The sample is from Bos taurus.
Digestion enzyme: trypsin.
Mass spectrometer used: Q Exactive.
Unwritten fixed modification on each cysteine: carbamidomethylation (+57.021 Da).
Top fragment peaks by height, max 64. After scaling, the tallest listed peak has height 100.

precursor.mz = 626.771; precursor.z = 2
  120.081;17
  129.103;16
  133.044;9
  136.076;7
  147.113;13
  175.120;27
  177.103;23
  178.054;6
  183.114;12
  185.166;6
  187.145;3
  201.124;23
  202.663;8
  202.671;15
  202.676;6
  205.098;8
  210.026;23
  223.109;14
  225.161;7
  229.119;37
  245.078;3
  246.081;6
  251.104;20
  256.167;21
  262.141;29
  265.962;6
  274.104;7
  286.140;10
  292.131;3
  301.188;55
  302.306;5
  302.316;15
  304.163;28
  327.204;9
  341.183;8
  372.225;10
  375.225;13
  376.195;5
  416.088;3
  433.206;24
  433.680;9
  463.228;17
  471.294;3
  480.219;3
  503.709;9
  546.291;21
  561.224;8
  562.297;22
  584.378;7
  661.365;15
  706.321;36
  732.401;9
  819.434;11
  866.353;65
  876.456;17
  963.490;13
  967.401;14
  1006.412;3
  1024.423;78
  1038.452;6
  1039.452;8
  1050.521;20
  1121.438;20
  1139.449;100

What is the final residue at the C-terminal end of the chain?
Arginine, written R.

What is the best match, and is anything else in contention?
IN(+0.98)GTCCLEER
Confidence in the match: very strong, 99%
Alternative assignments: none in contention

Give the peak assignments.
imm. C(cam) (133.044), y1 (175.120), a2 (201.124), b2 (229.119), internal N(+0.98)GT (274.104), b3 (286.140), y2 (304.163), y3 (433.206), y6++ (433.680), y8-H2O++ (503.709), y4 (546.291), y9-H2O++ (561.224), y5 (706.321), y6 (866.353), y7 (967.401), y8-H2O (1006.412), y8 (1024.423), y9-H2O (1121.438), y9 (1139.449)

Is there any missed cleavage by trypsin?
None present.